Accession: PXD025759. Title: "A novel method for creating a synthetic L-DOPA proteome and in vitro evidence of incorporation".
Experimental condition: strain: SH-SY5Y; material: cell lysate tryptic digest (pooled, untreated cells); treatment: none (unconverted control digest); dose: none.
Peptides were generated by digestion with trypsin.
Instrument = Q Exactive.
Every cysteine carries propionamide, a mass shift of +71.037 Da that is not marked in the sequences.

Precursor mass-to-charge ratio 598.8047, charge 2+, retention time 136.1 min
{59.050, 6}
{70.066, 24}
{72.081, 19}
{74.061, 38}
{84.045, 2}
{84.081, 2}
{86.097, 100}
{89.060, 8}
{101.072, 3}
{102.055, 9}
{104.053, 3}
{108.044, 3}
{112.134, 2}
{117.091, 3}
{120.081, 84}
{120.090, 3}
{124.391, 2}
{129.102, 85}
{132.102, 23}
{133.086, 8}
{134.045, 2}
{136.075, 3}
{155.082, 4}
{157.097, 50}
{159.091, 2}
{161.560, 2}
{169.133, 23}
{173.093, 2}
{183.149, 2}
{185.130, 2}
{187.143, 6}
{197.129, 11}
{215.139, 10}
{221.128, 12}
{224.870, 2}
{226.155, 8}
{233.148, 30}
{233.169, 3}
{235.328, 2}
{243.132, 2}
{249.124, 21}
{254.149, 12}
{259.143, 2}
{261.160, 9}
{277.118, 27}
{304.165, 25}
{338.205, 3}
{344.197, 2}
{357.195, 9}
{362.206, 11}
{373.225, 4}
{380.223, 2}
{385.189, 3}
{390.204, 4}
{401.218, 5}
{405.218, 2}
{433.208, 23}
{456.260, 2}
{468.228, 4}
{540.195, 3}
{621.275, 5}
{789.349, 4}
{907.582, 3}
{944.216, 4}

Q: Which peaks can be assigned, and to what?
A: [(70.07, "imm P"), (72.08, "imm V"), (74.06, "imm T"), (84.05, "imm E-H2O"), (86.10, "imm L/I"), (102.06, "imm E"), (104.05, "imm M"), (120.08, "imm F"), (129.10, "a1"), (132.10, "y1"), (155.08, "int. GP"), (157.10, "b1"), (169.13, "int. PV-CO"), (197.13, "int. PV"), (215.14, "y2-H2O"), (221.13, "int. FT-CO"), (233.15, "y2"), (249.12, "int. FT"), (254.15, "int. GPV"), (277.12, "int. FE"), (304.17, "b2"), (344.20, "int. PVF"), (362.21, "y3-H2O"), (385.19, "int. MGPV"), (401.22, "int. GPVF"), (433.21, "b3"), (621.28, "b5")]

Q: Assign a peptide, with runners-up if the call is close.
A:
  (carb)-IFEMGPVFTL	90%

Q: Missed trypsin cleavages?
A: None present.

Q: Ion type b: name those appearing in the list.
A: b1, b2, b3 and b5.

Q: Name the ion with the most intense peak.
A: Peak at m/z 86.097, assigned imm L/I: the immonium ion of leucine or isoleucine.

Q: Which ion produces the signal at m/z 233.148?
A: m/z: 233.148 | Ion: y2 | Description: the last 2 residues (TL), charge 1+